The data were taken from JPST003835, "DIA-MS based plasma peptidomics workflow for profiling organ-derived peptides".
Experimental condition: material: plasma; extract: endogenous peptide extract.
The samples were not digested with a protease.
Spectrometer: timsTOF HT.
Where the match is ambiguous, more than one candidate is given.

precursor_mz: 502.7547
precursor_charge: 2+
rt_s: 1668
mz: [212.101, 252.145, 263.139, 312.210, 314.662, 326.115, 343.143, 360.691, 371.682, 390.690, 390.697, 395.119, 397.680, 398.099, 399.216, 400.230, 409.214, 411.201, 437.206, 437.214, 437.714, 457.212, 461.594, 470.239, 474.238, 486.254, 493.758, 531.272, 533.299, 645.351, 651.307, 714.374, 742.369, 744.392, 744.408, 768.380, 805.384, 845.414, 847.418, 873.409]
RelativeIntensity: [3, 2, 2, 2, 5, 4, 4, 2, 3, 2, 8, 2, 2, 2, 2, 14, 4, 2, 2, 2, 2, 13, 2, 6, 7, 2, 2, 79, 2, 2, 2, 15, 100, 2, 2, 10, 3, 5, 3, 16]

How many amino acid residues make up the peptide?
9 residues.

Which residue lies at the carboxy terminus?
Leucine or isoleucine (L/I).

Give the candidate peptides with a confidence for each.
RGVSMPNML [0.99]

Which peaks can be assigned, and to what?
int(PN) at 212.101 | y2 at 263.139 | b6++ at 314.662 | int(MPN) at 343.143 | b7++ at 371.682 | b4 at 400.230 | b8++ at 437.206 | y4-NH3 at 457.212 | y4 at 474.238 | parent-H2O++ at 493.758 | b5 at 531.272 | a7 at 714.374 | b7 at 742.369 | a8 at 845.414 | b8 at 873.409

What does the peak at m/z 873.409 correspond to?
Ion b8 is the peak at m/z 873.409: the first 8 residues (RGVSMPNM), charge 1+.

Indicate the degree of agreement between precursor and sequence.
With a calculated m/z of 502.7544, the error comes to +0.5 ppm.